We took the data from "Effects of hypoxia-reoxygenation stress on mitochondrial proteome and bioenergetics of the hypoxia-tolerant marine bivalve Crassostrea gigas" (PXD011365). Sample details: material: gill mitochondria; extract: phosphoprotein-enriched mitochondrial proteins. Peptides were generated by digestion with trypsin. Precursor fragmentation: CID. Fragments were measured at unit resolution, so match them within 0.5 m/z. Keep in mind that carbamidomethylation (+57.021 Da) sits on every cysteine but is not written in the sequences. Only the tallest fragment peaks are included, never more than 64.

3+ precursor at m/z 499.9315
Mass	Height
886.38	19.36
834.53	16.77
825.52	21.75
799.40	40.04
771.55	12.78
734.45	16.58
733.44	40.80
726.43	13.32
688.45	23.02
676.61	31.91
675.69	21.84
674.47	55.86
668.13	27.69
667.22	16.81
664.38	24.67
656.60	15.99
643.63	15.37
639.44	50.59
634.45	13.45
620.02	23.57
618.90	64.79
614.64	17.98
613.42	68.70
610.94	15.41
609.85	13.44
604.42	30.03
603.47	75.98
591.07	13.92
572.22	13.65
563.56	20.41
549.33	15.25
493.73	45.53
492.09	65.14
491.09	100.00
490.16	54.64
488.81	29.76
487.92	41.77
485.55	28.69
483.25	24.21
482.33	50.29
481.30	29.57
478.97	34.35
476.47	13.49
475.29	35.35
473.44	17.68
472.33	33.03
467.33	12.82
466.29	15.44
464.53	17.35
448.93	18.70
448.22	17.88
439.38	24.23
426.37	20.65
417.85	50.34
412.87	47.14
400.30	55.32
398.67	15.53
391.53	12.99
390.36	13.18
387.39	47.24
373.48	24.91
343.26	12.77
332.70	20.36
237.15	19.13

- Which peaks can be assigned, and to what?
  373.48: y3, 472.33: y4, 603.47: y5, 674.47: y6, 834.53: y7, 417.85: y7++, 475.29: y8++, 668.13: y12++, 549.33: b5, 664.38: b6, 332.70: b6++, 412.87: b7++, 448.22: b8++, 563.56: b10++, 676.61: b12++, 604.42: y5 iso1

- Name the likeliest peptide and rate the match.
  {"YKGSLDCAMVIIK": 0.99}

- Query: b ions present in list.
  b5, b6, b7, b8, b10 and b12.